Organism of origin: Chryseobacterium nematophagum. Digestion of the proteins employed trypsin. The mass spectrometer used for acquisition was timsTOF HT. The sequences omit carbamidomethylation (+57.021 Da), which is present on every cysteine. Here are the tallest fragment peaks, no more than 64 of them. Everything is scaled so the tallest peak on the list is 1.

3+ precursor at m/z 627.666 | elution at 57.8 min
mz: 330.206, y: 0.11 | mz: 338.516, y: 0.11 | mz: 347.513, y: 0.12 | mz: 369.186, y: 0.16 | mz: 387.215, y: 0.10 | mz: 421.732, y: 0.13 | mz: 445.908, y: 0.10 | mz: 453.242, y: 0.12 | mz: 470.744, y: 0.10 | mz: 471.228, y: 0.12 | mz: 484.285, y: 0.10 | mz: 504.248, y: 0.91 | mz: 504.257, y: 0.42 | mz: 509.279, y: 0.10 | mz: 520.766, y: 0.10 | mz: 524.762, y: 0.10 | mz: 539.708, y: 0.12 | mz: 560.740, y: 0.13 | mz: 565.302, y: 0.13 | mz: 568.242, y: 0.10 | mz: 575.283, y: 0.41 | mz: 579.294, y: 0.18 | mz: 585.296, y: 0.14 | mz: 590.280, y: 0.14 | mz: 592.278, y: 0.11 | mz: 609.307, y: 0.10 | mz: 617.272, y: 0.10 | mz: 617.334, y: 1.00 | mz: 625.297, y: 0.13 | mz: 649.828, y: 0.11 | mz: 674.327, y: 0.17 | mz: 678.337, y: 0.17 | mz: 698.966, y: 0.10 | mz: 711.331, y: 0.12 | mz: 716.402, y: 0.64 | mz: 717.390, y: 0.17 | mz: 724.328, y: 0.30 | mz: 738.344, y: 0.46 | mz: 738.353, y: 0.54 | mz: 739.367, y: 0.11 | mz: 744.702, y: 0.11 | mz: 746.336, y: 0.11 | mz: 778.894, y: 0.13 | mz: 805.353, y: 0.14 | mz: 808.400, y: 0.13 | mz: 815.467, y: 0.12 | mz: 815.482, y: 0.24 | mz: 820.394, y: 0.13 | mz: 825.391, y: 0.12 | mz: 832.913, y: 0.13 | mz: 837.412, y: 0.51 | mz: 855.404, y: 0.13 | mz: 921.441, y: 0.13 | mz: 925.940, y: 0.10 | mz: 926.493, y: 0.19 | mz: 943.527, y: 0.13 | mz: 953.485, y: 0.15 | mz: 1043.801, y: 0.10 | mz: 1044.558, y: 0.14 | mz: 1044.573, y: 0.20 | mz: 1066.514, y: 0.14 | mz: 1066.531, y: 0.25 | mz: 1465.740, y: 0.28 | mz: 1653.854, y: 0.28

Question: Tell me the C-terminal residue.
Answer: Lysine, symbol K.

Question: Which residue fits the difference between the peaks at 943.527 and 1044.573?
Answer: The match is threonine (T): gap 101.046, residue mass 101.048.

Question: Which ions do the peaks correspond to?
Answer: y4 = 504.248, y5 = 617.334, y6 = 716.402, y7 = 815.467, y8 = 943.527, y9 = 1044.573, b5 = 575.283, b6 = 738.344, b7 = 837.412, b9 = 1066.514, y8-17 = 926.493, b8-17 = 921.441, int. IPME = 471.228, int. FEQY = 568.242

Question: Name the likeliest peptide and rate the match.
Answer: LGFEQYVTQVVIPMEK
Match confidence: almost certain

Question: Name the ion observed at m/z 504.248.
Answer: The signal at m/z 504.248 corresponds to y4, namely the last 4 residues (PMEK), charge 1+.

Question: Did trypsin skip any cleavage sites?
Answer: No missed cleavages.